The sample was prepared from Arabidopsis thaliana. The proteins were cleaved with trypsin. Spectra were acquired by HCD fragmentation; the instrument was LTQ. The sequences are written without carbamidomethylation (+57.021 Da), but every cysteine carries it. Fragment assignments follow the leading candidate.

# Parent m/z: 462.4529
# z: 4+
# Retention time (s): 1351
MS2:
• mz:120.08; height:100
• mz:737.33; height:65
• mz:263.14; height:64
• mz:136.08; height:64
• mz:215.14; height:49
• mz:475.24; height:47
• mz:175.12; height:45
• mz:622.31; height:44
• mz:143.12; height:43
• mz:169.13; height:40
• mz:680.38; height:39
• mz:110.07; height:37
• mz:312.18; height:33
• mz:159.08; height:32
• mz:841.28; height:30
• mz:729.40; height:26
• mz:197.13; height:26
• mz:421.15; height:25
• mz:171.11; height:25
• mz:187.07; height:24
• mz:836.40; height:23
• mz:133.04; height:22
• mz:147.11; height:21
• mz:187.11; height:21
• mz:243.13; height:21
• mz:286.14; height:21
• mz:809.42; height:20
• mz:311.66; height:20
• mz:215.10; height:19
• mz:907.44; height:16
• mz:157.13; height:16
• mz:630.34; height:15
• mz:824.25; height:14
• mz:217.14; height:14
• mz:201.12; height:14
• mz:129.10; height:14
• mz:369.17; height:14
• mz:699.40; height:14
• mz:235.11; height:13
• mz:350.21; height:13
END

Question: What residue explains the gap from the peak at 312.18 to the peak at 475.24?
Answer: gap=163.06; residue=tyrosine (Y); residue mass=163.06

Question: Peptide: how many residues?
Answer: Number of residues: 15.

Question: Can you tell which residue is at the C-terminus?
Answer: Residue: arginine (R).

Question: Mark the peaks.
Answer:
m/z 110.07: immonium H
m/z 120.08: immonium F
m/z 133.04: a1
m/z 136.08: immonium Y
m/z 143.12: int. VA-CO
m/z 159.08: int. AD-CO
m/z 171.11: int. VA
m/z 175.12: y1
m/z 187.07: int. AD
m/z 187.11: int. DV-CO
m/z 215.10: int. DV
m/z 286.14: int. ADV
m/z 311.66: y4++
m/z 312.18: y2
m/z 369.17: y5++
m/z 421.15: b7++
m/z 475.24: y3
m/z 622.31: y4
m/z 737.33: y5
m/z 824.25: b7-NH3
m/z 836.40: y6
m/z 841.28: b7
m/z 907.44: y7

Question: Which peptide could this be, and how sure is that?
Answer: CENHNADVAVDFYHR, secure, 99%

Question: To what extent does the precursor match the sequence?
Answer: By calculation the m/z is 462.4536, which means an error of -1.5 ppm.